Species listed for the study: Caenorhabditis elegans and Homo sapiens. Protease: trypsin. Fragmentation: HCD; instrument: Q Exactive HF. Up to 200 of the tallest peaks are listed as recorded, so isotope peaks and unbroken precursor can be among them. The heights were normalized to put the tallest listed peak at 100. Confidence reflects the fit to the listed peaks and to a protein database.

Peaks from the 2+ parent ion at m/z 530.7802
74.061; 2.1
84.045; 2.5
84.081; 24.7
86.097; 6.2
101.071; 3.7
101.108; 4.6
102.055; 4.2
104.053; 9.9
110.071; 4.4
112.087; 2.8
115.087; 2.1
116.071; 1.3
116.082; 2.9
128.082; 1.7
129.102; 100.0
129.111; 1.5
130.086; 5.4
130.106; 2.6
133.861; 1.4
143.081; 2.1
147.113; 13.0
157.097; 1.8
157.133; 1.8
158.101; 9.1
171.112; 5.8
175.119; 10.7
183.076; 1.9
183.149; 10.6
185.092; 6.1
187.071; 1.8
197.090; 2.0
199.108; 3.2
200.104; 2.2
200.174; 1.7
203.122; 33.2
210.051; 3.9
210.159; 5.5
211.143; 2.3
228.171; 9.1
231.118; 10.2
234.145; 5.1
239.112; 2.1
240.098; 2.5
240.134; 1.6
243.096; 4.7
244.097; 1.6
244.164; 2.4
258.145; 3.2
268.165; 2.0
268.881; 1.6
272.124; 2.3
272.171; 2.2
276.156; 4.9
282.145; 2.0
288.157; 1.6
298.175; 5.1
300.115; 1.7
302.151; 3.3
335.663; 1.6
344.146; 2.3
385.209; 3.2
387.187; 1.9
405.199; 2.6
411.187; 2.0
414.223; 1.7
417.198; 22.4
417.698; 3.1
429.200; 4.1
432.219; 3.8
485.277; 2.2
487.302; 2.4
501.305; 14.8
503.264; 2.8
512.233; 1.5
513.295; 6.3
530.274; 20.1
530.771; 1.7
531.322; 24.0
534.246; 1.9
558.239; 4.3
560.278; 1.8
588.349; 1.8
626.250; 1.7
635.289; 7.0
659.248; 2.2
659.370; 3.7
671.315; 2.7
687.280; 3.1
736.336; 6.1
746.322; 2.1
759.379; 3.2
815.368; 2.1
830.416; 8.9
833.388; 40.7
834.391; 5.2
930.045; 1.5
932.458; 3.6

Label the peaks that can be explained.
{"147.113": "y1", "276.156": "y2", "405.199": "y3", "534.246": "y4", "635.289": "y5", "736.336": "y6", "833.388": "y7", "417.198": "y7^2+", "932.458": "y8", "228.171": "b2", "129.102": "y1-H2O", "130.086": "y1-NH3", "258.145": "y2-H2O", "387.187": "y3-H2O", "210.159": "b2-H2O", "211.143": "b2-NH3", "101.108": "a1", "200.174": "a2", "298.175": "internal VPT", "429.200": "internal PTTE", "558.239": "internal PTTEE", "687.280": "internal PTTEEE", "74.061": "imm. T", "84.045": "imm. E-H2O", "84.081": "imm. K-NH3", "102.055": "imm. E", "130.106": "y1-H2O isotope", "417.698": "y7^2+ isotope", "834.391": "y7 isotope"}

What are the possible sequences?
1) KVPTTEEEK (99%)

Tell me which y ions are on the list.
y1, y2, y3, y4, y5, y6, y7 and y8.

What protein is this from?
Geranylgeranyl transferase type-2 subunit alpha (CELE_M57.2, Q9TYY0, Caenorhabditis elegans), residues 6 to 14.